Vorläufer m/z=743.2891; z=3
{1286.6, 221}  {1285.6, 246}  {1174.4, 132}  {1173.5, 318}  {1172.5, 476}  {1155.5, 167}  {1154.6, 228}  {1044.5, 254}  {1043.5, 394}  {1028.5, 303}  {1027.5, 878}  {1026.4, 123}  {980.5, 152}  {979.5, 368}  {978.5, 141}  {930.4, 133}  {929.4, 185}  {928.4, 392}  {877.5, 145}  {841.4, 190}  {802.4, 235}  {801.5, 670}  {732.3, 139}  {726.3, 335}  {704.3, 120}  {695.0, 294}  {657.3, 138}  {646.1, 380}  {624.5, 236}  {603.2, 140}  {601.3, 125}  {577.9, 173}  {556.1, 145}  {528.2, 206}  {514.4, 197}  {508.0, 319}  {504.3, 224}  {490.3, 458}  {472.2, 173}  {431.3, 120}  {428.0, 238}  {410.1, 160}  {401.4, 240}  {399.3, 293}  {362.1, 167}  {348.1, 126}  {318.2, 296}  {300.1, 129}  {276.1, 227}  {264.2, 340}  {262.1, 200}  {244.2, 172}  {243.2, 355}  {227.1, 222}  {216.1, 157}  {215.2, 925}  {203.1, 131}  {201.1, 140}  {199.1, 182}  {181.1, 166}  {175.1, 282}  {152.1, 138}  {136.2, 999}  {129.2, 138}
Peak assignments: {"a2": 215.2, "b18 2+": 1027.5, "y8-H3PO4": 928.4, "b2": 243.2, "y6-H3PO4": 726.3, "y3": 399.3, "y1": 175.1, "y11-H3PO4": 1285.6, "y11-H3PO4 iso1": 1286.6, "y4": 528.2, "y2": 262.1, "y7-H3PO4": 841.4, "y8-H3PO4 iso1": 929.4, "b18-H3PO4 2+": 978.5, "b7": 732.3, "y5": 657.3, "b3": 300.1, "y8": 1026.4, "a7": 704.3}
Call: LEGDSDDLLEDSDS[Phospho]EEHSR
Match confidence: 0.95
Close rivals: nothing close
Elemental formula: C84H131N24O45P
Precursor error: +0.8 ppm
Bonds covered: 9 of 18
Protein's organism: Mus musculus
Measured neutral mass: 2226.845 Da

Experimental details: This one is from Mus musculus. Run on Orbitrap Fusion Lumos. Expect fragment mass errors of up to 0.5 m/z.